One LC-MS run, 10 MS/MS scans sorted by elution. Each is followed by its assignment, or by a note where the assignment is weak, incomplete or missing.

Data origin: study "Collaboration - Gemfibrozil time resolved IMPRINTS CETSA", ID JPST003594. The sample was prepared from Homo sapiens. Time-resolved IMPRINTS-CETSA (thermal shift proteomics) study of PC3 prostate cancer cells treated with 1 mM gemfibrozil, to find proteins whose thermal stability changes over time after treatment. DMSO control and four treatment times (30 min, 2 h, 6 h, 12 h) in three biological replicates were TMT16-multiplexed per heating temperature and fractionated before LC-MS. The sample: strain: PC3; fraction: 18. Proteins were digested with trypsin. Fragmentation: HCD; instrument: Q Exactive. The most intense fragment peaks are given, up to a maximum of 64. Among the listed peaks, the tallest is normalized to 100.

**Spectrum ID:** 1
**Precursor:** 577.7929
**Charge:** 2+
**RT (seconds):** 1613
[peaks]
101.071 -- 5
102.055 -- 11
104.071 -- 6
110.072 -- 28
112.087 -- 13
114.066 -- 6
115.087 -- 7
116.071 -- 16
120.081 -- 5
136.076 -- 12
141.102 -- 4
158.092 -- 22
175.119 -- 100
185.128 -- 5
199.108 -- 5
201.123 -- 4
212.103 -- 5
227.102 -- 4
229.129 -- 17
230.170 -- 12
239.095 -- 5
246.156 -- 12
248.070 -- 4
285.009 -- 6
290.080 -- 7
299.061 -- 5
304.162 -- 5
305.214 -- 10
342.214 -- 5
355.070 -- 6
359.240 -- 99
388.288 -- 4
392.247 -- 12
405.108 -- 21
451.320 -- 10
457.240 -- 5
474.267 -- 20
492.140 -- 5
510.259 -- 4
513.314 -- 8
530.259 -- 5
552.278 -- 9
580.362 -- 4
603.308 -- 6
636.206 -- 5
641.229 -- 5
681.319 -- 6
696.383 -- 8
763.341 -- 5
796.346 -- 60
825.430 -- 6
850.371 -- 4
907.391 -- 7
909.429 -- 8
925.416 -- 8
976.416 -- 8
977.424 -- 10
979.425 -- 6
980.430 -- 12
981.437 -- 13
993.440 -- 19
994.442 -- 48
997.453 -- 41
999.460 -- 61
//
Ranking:
#1 (tmtpro)-SC(cam)EDIAR (confident, 99%)
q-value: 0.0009 | Protein: Dihydrolipoyl dehydrogenase, mitochondrial (DLD, P09622) | Species: Homo sapiens | Order not fixed by the main ion series: none
Marked peaks:
- 102.055: immonium E
- 112.087: immonium R-NH3
- 158.092: y1-NH3
- 175.119: y1
- 185.128: int IA
- 229.129: y2-NH3
- 246.156: y2
- 290.080: int C(cam)E
- 305.214: whole tag
- 342.214: y3-NH3
- 359.240: y3
- 392.247: b1
- 405.108: int C(cam)ED
- 457.240: y4-NH3
- 474.267: y4
- 552.278: b2
- 603.308: y5
- 681.319: b3
- 763.341: y6
- 796.346: b4
- 909.429: b5

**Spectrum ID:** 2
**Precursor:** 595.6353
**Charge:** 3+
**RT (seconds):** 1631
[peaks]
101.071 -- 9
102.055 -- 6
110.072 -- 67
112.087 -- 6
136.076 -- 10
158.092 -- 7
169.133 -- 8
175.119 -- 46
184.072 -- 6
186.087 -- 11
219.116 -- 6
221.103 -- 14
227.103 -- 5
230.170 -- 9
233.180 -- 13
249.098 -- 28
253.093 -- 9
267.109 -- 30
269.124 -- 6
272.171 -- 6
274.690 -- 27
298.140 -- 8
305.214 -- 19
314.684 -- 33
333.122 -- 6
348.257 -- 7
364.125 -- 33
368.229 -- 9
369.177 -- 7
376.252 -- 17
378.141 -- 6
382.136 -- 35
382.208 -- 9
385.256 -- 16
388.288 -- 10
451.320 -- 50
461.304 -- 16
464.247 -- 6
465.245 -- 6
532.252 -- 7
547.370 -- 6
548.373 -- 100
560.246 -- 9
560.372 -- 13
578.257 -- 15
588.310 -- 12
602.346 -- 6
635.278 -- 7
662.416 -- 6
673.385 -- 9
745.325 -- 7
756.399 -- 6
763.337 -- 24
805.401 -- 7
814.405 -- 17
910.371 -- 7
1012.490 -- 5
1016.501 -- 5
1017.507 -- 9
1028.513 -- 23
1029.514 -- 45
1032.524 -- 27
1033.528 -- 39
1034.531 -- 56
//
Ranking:
#1 EHDPVGQM(ox)VNNPK(tmtpro) (confident, 99%)
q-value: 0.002 | Protein: Exportin-2 (CSE1L, P55060) | Species: Homo sapiens | Order not fixed by the main ion series: E1-H2, P4-V5, V9-N10
Marked peaks:
- 101.071: immonium Q
- 102.055: a1
- 110.072: immonium H
- 158.092: int GQ-CO
- 186.087: int GQ
- 249.098: b2-H2O
- 253.093: int HD
- 267.109: b2
- 274.690: y2++
- 305.214: whole tag
- 333.122: int GQM(ox)
- 364.125: b3-H2O
- 369.177: int DPVG
- 382.136: b3
- 382.208: int PVGQ
- 451.320: y1
- 548.373: y2
- 560.246: b5-H2O
- 578.257: b5
- 635.278: b6
- 662.416: y3
- 745.325: b7-H2O
- 763.337: b7
- 910.371: b8

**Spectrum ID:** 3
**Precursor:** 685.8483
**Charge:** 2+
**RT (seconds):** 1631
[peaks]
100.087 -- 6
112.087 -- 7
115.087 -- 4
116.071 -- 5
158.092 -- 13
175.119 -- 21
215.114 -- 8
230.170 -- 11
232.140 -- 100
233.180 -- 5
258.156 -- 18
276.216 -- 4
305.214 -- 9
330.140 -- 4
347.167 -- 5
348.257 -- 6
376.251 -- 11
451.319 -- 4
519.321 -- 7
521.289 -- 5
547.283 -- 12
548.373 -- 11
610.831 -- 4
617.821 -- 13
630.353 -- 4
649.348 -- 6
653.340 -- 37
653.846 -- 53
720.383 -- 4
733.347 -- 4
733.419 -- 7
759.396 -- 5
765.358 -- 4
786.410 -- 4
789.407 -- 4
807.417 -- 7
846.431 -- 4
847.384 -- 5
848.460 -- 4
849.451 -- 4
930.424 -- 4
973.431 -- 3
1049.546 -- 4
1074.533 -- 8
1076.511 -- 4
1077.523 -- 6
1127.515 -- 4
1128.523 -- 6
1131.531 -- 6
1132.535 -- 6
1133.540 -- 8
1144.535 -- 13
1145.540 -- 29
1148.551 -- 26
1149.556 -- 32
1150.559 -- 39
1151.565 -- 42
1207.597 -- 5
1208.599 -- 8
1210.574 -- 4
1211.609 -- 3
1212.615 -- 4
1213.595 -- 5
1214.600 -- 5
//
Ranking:
#1 (tmtpro)-SEQASIEM(ox)R (leaning, 80%)
Marked peaks:
- 112.087: immonium R-NH3
- 158.092: y1-NH3
- 175.119: y1
- 258.156: y2-CH4SO
- 305.214: whole tag
- 521.289: b2
- 649.348: b3
- 653.846: precursor-CH4SO++
- 720.383: b4
- 786.410: y7-CH4SO
- 789.407: b5-H2O
- 807.417: b5
- 1049.546: b7

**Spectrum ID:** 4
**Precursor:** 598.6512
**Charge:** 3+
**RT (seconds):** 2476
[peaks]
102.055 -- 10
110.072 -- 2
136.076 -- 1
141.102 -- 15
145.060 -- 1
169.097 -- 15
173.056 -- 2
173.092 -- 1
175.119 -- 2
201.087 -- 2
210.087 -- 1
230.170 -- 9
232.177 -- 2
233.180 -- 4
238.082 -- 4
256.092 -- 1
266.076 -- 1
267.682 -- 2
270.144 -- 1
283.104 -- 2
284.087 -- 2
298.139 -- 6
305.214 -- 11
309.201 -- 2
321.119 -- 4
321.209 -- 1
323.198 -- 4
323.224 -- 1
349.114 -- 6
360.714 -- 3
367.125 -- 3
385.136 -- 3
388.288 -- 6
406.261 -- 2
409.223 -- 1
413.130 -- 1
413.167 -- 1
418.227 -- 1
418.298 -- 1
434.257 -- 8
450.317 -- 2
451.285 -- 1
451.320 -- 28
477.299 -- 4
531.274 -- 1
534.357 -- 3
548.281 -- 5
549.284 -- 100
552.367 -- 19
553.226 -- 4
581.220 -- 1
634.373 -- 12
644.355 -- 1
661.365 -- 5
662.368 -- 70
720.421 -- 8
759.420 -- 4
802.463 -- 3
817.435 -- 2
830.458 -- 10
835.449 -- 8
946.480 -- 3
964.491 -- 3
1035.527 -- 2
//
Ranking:
#1 (tmtpro)-EDLPAEN(-nh3)GETK(tmtpro) (leaning, 75%)
Marked peaks:
- 102.055: immonium E
- 141.102: int PA-CO
- 169.097: int PA
- 173.092: int AE-CO
- 201.087: int AE
- 266.076: int EN(-nh3)G-H2O
- 267.682: y2-H2O++
- 284.087: int EN(-nh3)G
- 298.139: int PAE
- 305.214: whole tag
- 360.714: y4-H2O++
- 385.136: int N(-nh3)GET
- 406.261: a1
- 409.223: y5-H2O++
- 413.130: int EN(-nh3)GE
- 418.227: y5++
- 434.257: b1
- 451.320: y1
- 531.274: b2-H2O
- 534.357: y2-H2O
- 549.284: b2
- 552.367: y2
- 581.220: int PAEN(-nh3)GE
- 634.373: a3
- 644.355: b3-H2O
- 662.368: b3
- 720.421: y4-H2O
- 759.420: b4
- 802.463: a5
- 817.435: y5-H2O
- 830.458: b5
- 835.449: y5
- 946.480: y6-H2O
- 964.491: y6
- 1035.527: y7

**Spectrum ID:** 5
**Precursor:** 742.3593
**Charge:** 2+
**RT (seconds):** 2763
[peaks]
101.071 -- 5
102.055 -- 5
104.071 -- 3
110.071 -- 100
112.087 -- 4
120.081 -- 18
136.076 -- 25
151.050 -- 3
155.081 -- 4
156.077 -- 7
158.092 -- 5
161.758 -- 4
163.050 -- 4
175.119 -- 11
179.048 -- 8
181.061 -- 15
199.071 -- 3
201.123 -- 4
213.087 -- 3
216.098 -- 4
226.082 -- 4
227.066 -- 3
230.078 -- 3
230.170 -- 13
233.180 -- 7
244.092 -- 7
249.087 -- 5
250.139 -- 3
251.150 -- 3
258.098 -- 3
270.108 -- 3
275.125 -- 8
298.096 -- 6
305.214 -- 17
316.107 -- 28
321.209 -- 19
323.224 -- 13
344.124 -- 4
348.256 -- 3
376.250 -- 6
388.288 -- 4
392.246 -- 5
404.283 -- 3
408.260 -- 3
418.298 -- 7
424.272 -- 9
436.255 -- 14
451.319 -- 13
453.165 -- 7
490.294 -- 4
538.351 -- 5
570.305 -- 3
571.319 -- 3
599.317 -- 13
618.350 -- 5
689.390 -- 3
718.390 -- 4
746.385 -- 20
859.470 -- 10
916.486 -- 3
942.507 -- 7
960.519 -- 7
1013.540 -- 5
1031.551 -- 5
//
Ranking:
#1 (tmtpro)-MYFLTAHHC(cam) (confident, 99%)
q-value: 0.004 | Protein: Protease 1 (P15636) | Species: Achromobacter lyticus | Order not fixed by the main ion series: none
Marked peaks:
- 110.071: immonium H
- 120.081: immonium F
- 136.076: immonium Y
- 179.048: y1
- 275.125: int HH
- 298.096: y2-H2O
- 305.214: whole tag
- 316.107: y2
- 408.260: a1
- 436.255: b1
- 453.165: y3
- 571.319: a2
- 599.317: b2
- 718.390: a3
- 746.385: b3
- 859.470: b4
- 942.507: b5-H2O
- 960.519: b5
- 1013.540: b6-H2O
- 1031.551: b6

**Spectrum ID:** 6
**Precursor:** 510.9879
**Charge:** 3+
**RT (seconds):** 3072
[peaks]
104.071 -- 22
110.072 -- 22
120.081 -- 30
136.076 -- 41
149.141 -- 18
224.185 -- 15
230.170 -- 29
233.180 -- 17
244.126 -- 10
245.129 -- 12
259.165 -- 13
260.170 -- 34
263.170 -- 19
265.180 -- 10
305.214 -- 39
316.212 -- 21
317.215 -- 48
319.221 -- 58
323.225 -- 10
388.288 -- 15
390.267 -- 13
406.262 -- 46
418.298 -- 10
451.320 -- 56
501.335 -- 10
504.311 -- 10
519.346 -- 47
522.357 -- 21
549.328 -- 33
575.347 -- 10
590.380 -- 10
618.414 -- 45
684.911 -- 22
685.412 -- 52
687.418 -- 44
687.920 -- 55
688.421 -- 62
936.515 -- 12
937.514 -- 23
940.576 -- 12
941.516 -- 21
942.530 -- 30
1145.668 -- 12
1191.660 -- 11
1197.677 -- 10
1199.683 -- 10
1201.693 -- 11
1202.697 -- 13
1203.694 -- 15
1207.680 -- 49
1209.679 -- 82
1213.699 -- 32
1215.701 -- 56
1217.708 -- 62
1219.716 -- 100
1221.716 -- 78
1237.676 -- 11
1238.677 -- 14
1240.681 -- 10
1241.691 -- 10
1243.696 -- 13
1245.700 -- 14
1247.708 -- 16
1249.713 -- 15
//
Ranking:
#1 (tmtpro)-TIVINYAK(tmtpro) with an M+1 precursor (leaning, 70%)
#2 (tmtpro)-TIVIN(deam)YAK(tmtpro) (doubtful, 15%)
The 1 Da shift has two readings: isotope or deamidation.
Protein: Eukaryotic translation initiation factor 2D (EIF2D, P41214) | Species: Homo sapiens
Marked peaks (top candidate):
- 136.076: immonium Y
- 305.214: whole tag
- 406.262: b1
- 451.320: y1
- 501.335: b2-H2O
- 519.346: b2
- 522.357: y2
- 618.414: b3

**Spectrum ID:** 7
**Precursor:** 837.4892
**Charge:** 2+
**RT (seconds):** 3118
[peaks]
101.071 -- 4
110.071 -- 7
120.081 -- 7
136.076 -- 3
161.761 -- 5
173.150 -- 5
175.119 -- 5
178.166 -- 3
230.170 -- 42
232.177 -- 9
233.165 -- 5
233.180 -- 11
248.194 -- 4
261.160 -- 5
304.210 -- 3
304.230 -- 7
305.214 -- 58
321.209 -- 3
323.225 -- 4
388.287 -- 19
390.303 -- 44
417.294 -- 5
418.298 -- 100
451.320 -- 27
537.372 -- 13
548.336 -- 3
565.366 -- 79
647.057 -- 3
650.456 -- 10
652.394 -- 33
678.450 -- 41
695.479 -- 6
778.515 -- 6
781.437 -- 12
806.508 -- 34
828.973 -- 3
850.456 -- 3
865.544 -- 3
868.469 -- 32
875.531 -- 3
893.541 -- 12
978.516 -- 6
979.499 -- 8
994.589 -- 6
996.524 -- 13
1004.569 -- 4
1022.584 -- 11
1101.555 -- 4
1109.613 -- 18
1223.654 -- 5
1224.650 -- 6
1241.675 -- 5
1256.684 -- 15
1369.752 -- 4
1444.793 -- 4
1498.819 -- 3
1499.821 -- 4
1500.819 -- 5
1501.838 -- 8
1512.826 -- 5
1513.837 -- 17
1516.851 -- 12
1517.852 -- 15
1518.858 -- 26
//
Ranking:
#1 (tmtpro)-LFLQSESNK(tmtpro) (confident, 99%)
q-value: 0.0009 | Protein: ATP-dependent Clp protease proteolytic subunit, mitochondrial (CLPP, Q16740) | Species: Homo sapiens | Order not fixed by the main ion series: none
Marked peaks:
- 101.071: immonium Q
- 120.081: immonium F
- 233.165: int FL-CO
- 261.160: int FL
- 305.214: whole tag
- 390.303: a1
- 418.298: b1
- 451.320: y1
- 537.372: a2
- 548.336: y2-NH3
- 565.366: b2
- 650.456: a3
- 652.394: y3
- 678.450: b3
- 778.515: a4
- 781.437: y4
- 806.508: b4
- 828.973: precursor-NH3++
- 850.456: y5-H2O
- 865.544: a5
- 868.469: y5
- 875.531: b5-H2O
- 893.541: b5
- 978.516: y6-H2O
- 979.499: y6-NH3
- 994.589: a6
- 996.524: y6
- 1004.569: b6-H2O
- 1022.584: b6
- 1109.613: b7
- 1223.654: b8
- 1224.650: b8 isotope
- 1256.684: y8

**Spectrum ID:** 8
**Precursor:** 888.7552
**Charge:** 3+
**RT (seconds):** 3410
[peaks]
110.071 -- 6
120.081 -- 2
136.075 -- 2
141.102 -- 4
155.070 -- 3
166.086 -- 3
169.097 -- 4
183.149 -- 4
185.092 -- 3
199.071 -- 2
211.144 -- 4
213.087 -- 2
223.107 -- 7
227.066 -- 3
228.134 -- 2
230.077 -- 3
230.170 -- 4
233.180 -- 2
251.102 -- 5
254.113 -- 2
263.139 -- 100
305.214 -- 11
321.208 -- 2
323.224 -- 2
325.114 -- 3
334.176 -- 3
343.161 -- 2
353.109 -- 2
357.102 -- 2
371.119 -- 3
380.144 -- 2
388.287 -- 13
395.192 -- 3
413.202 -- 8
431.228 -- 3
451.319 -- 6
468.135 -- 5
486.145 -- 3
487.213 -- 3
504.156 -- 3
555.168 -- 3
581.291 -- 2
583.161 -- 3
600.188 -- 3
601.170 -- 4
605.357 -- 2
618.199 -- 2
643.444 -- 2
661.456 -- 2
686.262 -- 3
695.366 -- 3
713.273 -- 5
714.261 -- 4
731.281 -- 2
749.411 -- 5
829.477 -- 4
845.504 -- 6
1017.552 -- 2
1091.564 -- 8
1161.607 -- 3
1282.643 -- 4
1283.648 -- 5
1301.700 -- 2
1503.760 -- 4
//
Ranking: no peptide assigned

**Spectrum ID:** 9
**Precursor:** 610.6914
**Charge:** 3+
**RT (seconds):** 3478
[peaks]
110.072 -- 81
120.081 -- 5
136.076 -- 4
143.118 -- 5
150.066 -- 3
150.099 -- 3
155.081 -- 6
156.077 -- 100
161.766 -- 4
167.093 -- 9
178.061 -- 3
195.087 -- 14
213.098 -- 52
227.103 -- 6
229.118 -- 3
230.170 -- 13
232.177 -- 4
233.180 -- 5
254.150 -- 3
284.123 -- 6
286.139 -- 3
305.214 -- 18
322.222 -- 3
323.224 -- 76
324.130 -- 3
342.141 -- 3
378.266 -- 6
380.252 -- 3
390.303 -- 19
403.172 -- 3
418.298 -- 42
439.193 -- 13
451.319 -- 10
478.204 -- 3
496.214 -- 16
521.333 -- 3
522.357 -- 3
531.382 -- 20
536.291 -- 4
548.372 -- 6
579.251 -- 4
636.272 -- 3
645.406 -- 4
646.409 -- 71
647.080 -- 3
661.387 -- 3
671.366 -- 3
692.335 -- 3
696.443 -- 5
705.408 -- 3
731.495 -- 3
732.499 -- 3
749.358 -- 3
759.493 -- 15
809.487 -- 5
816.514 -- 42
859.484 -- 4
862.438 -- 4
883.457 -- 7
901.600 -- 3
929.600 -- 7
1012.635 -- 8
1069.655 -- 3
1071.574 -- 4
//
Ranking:
#1 (tmtpro)-ILDTERM(diox)LAK(tmtpro) (fairly confident, 85%)
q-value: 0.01 | Protein: Cleavage stimulation factor subunit 1 (CSTF1, Q05048) | Species: Homo sapiens | Order not fixed by the main ion series: T4-L8
Marked peaks:
- 305.214: whole tag
- 390.303: a1
- 418.298: b1
- 451.319: y1
- 522.357: y2
- 531.382: b2
- 646.409: b3

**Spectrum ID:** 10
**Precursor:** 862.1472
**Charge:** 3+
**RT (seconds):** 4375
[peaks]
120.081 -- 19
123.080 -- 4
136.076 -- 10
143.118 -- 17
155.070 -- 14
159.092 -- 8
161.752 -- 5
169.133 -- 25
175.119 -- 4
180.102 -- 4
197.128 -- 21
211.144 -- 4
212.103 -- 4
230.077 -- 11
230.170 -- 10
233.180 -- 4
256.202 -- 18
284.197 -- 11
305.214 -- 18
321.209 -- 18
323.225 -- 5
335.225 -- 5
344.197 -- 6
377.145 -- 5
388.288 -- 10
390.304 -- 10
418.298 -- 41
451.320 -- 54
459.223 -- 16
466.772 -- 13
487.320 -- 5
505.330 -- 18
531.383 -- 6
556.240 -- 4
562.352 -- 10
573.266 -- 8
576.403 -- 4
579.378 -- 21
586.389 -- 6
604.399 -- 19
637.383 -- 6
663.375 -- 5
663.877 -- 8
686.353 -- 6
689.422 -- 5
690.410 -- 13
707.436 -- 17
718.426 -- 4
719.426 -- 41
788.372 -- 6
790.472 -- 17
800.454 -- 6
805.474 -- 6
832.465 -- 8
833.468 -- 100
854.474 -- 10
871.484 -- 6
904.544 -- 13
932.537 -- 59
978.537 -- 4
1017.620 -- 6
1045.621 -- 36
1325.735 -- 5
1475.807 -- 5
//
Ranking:
#1 (tmtpro)-ISVN(deam)NVLPVFDNLM(ox)QQK(tmtpro) (confident, 98%)
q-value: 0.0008 | Protein: Cathepsin D (CTSD, P07339) | Species: Homo sapiens | Order not fixed by the main ion series: P8-L13
Marked peaks:
- 120.081: immonium F
- 169.133: int PV-CO
- 197.128: int PV
- 211.144: int LP
- 230.077: int N(deam)N
- 305.214: whole tag
- 344.197: int PVF
- 377.145: int FDN
- 390.304: a1
- 418.298: b1
- 451.320: y1
- 459.223: int PVFD
- 487.320: b2-H2O
- 505.330: b2
- 562.352: y2-NH3
- 573.266: int PVFDN
- 576.403: a3
- 579.378: y2
- 586.389: b3-H2O
- 604.399: b3
- 686.353: int PVFDNL
- 689.422: y3-H2O
- 690.410: y3-NH3
- 707.436: y3
- 719.426: b4
- 790.472: y4-CH4SO
- 805.474: a5
- 833.468: b5
- 854.474: y4
- 904.544: a6
- 932.537: b6
- 1017.620: a7
- 1045.621: b7
- 1475.807: y10-CH4SO